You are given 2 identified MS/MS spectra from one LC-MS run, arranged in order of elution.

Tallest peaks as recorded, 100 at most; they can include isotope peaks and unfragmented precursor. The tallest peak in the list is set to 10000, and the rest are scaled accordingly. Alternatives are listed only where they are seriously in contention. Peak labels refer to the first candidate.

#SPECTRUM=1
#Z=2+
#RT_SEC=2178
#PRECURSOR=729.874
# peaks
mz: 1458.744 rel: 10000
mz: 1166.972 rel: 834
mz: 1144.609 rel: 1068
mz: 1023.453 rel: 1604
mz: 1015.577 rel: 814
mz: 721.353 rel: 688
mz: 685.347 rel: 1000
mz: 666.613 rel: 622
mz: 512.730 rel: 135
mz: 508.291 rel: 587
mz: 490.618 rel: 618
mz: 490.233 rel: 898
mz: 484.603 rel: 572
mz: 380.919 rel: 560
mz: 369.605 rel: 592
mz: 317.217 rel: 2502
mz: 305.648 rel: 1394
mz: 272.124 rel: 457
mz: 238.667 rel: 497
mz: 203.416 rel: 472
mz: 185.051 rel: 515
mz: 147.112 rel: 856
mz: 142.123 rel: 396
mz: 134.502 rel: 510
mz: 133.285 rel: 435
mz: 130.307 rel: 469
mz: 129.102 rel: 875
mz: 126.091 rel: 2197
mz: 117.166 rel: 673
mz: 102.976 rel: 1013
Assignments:
- immonium K(ac)-NH3, 126.09
- y1-H2O, 129.10
- y1, 147.11
- y2, 317.22
- y8++, 508.29
- b6, 685.35
- precursor-NH3++, 721.35
- y8, 1015.58
- y9, 1144.61
- precursor, 1458.74
Candidate: DAQEKLEQAEK[Acetyl]K
Probability: 90%
Monoisotopic mass: 1457.7362 Da
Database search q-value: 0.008
From protein: Tropomyosin beta chain (Tpm2, P58774)

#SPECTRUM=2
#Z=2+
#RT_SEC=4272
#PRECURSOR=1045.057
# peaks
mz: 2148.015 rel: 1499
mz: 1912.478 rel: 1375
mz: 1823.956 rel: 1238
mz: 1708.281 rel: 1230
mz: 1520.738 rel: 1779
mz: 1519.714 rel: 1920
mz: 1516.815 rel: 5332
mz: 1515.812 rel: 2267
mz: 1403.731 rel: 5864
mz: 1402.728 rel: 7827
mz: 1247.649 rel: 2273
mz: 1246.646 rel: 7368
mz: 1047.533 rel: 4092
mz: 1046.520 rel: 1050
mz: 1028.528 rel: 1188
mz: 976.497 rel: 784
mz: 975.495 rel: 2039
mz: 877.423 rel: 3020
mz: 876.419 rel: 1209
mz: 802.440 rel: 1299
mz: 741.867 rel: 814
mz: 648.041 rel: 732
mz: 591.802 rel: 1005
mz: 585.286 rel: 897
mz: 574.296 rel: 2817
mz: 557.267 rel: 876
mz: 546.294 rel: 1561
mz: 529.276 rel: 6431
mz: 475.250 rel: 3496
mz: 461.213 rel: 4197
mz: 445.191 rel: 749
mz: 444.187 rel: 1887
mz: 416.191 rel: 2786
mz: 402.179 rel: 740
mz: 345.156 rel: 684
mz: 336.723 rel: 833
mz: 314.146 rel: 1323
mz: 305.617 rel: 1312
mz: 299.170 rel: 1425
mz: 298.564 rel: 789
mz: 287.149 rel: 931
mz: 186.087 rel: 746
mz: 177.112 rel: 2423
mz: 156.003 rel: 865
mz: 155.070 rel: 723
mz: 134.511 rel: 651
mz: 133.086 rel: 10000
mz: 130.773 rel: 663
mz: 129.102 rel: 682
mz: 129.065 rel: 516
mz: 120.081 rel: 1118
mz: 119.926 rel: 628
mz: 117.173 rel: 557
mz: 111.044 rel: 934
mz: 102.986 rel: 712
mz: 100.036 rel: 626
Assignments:
- immonium F, 120.08
- y1-H2O, 129.10
- int(NAI), 299.17
- int(GANA), 314.15
- int(C[Carbamidomethyl]K[Acetyl]A), 402.18
- b5-NH3, 444.19
- b5-NH3 isotope, 445.19
- b5, 461.21
- y5, 475.25
- y6, 546.29
- b6-NH3, 557.27
- b6, 574.30
- y8, 876.42
- y9, 975.50
- y9 isotope, 976.50
- y10-H2O, 1028.53
- y12, 1246.65
- y12 isotope, 1247.65
- y14, 1402.73
- y14 isotope, 1403.73
- y15, 1515.81
Candidate: FGANAILGVSLAVC[Carbamidomethyl]K[Acetyl]AGAAEK
Probability: 90%
Monoisotopic mass: 2088.1038 Da
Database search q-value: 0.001
From protein: Beta-enolase (Eno3, P21550)

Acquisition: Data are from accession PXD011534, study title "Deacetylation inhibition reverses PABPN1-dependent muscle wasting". The biological source of the sample is Mus musculus. Muscle protein reduced (DTT), alkylated (IAA), trypsin-digested; acetyl-lysine peptides enriched with PTMScan immunoaffinity beads, C18 cleanup; one-hour gradient on Q Exactive HF, technical duplicates. Sample details: genotype: PABPN1 knockdown (shRNA); extract: acetyl-lysine peptide enrichment. Digestion of the proteins employed trypsin.